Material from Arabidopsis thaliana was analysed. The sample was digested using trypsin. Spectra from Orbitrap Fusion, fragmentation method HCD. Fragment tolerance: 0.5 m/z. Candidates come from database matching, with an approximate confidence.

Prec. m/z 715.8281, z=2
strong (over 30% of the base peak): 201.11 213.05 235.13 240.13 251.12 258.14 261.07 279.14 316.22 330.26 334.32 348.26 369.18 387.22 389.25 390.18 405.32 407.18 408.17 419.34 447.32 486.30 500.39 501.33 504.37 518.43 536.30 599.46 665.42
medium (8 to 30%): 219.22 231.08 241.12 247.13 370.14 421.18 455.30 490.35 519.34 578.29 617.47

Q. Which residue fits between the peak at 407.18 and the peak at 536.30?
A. The observed gap, 129.12, agrees with the residue mass of glutamate (E), 129.04.

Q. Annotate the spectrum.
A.
| m/z | ion |
|---|---|
| 330.26 | b3-H2O |
| 518.43 | b5 |
| 279.14 | y2 |
| 500.39 | b5-H2O |
| 536.30 | y4 |
| 407.18 | y3 |
| 348.26 | b3 |
| 447.32 | b4 |
| 201.11 | b2 |
| 490.35 | a5 |
| 519.34 | b5 iso1 |
| 617.47 | b6 |

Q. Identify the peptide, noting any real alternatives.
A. LSFVAVDYEQEM
Estimated confidence: 0.99

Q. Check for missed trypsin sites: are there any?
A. There are none.

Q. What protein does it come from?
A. Actin-8 (ACT8, Q96293), residues 218 to 229 (shared; other genes: 2).

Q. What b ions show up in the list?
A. b2, b3, b4, b5 and b6.

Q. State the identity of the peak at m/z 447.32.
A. That's b4 at m/z 447.32, in other words the first 4 residues (LSFV), charge 1+.